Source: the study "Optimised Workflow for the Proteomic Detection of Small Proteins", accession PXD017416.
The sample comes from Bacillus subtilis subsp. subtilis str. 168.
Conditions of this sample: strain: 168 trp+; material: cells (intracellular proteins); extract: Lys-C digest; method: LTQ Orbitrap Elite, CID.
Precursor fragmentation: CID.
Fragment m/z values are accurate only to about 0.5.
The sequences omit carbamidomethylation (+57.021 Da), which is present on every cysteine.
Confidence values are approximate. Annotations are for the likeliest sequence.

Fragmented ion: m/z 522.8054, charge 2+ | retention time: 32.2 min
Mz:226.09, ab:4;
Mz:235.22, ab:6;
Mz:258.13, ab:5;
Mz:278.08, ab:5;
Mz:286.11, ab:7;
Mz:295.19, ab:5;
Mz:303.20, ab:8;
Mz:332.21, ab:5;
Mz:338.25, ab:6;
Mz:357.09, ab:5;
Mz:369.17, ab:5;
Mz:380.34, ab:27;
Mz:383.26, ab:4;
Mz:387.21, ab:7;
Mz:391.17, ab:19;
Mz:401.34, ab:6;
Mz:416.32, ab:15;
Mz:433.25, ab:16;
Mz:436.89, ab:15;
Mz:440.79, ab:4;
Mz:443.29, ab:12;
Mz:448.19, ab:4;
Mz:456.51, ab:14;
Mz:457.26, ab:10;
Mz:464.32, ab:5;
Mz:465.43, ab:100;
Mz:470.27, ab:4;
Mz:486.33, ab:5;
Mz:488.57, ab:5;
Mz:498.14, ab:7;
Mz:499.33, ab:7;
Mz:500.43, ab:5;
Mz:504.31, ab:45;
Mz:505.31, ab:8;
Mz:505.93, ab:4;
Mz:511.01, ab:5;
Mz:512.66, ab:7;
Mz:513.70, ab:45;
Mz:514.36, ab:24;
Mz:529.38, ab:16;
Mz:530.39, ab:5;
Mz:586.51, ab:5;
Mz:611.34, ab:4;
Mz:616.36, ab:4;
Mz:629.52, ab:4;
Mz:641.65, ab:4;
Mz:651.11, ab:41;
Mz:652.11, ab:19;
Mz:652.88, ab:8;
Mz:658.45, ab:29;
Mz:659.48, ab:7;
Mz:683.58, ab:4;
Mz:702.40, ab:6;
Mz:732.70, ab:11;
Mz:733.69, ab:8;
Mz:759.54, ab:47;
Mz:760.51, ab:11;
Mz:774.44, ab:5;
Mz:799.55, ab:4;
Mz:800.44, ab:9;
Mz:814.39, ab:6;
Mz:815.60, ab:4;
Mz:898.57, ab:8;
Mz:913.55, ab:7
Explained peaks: y2 303.20, y3 416.32, y4 529.38, y5 658.45, y6 759.54, y6++ 380.34, y7++ 436.89, y8++ 465.43, b3 286.11, b4 387.21, b8 898.57, y8-H2O++ 456.51, b4-H2O 369.17, b6-H2O 611.34, a3 258.13, parent-H2O++ 513.70, y4 isotope 530.39, y5 isotope 659.48, y6 isotope 760.51
Rank 1: DGLTEILRK, very high
PTMs: none | Elemental formula: C45H81N13O15 | Monoisotopic mass: 1043.5975 Da | Precursor error: -1.2 ppm | Share of listed intensity explained: 49% | Bond coverage: 8 of 8 | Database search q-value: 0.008 | Order not shown by the fragments: none